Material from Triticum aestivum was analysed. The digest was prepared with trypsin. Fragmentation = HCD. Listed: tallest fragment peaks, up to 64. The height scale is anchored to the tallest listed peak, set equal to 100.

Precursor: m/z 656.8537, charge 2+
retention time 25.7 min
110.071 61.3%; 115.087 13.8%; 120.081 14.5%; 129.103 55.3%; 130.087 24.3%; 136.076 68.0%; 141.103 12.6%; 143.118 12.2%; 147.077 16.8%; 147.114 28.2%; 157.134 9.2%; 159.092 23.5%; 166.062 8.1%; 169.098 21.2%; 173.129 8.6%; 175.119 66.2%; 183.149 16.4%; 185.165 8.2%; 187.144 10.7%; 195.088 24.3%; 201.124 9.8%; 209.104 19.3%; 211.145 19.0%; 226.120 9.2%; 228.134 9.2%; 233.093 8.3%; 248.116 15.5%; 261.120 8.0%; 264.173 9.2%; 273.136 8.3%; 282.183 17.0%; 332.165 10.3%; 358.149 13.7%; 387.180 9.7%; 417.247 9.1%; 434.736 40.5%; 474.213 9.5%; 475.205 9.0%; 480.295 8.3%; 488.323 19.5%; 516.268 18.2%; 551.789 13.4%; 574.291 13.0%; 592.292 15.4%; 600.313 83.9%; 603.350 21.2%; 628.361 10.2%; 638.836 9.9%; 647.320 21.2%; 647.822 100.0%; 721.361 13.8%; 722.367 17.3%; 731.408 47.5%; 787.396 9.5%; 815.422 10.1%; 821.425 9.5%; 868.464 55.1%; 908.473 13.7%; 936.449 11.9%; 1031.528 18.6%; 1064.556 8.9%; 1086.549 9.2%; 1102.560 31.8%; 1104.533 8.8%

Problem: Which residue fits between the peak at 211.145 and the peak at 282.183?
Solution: A difference of 71.038 is observed; it matches alanine (A), residue mass 71.037.

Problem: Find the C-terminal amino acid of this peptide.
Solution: Arginine, written R.

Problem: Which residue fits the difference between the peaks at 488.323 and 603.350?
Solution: With a residue mass of 115.027, aspartate (D) matches the gap of 115.027.

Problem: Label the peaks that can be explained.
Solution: y_10^2+ (600.31) | immonium Y (136.08) | y_1 (175.12) | immonium H (110.07) | y_7 (868.46) | y_6 (731.41) | y_7^2+ (434.74) | y_9 (1102.56) | int(PA) (169.10) | y_5 (603.35) | y_4 (488.32) | b_2 (211.15) | y_8 (1031.53) | y_8^2+ (516.27) | b_3 (282.18) | a_2 (183.15) | y_9^2+ (551.79) | int(PA-CO) (141.10) | int(VT) (201.12) | b_3-H2O (264.17) | int(VT-CO) (173.13)

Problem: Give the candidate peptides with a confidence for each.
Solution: LPAYHQDLVTR, very high

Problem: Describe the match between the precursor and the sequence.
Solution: Error -0.5 ppm vs. calculated m/z 656.8540.

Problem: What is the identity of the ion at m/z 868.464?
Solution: m/z 868.464 represents y_7, namely the last 7 residues (HQDLVTR), charge 1+.

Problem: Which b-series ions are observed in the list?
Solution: b2 and b3.

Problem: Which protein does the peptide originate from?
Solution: AAA+ ATPase domain-containing protein (A0A3B5ZP59), residues 420 to 430; it is shared, with other genes numbering 3.